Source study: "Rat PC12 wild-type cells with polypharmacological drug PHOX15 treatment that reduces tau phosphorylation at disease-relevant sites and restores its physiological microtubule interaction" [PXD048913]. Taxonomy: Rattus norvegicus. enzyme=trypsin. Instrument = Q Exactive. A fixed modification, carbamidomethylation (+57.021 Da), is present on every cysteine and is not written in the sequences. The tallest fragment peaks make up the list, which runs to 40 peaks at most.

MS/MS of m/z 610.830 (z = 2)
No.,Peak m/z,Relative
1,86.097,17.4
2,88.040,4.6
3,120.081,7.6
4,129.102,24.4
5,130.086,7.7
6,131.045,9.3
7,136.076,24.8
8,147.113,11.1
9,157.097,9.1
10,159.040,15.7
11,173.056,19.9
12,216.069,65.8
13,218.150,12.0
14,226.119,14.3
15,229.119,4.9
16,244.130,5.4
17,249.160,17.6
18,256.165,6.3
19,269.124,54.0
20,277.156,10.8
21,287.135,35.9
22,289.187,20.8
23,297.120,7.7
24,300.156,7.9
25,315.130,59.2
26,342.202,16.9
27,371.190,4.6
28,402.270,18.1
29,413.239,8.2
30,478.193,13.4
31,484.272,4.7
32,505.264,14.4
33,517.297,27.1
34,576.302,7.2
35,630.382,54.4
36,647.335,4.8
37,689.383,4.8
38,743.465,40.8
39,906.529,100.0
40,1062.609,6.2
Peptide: [Carbamyl]-DGVYILDLAAK
Confidence: moderate
What each peak is: imm L/I = 86.097, imm D = 88.040, y1-H2O = 129.102, y1-NH3 = 130.086, a1 = 131.045, imm Y = 136.076, y1 = 147.113, internal-GV = 157.097, b1 = 159.040, y2 = 218.150, internal-LD = 229.119, internal-YI-CO = 249.160, internal-LAA = 256.165, internal-YI = 277.156, a3 = 287.135, y3 = 289.187, b3-H2O = 297.120, internal-DLA = 300.156, b3 = 315.130, internal-ILD = 342.202, internal-DLAA = 371.190, y4 = 402.270, internal-LDLA = 413.239, b4 = 478.193, internal-YILD = 505.264, y5 = 517.297, y6 = 630.382, y7 = 743.465, y8 = 906.529, y10 = 1062.609